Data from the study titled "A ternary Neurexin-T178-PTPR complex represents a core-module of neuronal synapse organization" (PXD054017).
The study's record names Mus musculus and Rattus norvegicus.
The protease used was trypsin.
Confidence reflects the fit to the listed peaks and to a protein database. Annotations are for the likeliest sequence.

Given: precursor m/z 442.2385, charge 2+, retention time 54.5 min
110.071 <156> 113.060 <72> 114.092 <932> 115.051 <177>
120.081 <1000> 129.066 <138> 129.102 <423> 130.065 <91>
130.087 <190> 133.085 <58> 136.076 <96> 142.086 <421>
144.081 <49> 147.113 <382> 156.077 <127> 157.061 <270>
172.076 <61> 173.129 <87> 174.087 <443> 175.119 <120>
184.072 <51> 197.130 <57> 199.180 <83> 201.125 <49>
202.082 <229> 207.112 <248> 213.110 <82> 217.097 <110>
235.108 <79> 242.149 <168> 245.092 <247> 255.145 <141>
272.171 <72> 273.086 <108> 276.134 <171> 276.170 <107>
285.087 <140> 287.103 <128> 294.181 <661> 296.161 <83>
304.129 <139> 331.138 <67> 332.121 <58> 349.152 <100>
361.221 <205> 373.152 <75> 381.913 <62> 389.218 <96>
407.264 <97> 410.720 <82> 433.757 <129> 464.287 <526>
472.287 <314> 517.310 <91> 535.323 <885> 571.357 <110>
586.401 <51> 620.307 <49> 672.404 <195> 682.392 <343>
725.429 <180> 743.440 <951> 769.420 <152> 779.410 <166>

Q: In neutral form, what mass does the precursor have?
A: 882.462 Da, the result of (m/z minus 1.00728) times 2.

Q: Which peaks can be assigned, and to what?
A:
120.081,imm. F
129.102,y1-H2O
130.087,y1-NH3
147.113,y1
174.087,a2
184.072,b2-H2O
202.082,b2
242.149,int(AGL)
276.134,int(FAG)
276.170,y2-H2O
294.181,y2
331.138,b3-H2O
332.121,b3-NH3
349.152,b3
389.218,int(FAGL)
407.264,y3
464.287,y4
535.323,y5
682.392,y6
769.420,y7

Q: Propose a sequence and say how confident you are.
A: NSFAGLFK
Confidence in the match: 99%
Close rivals: nothing close

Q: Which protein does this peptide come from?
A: Leucine-rich repeat transmembrane neuronal protein 1 (Lrrtm1, Q8K377, Mus musculus), residues 203 to 210; number of other genes with the same peptide: 1.

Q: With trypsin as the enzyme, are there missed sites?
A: Zero.

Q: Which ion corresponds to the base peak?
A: That's imm. F at m/z 120.081, in other words the immonium ion of phenylalanine.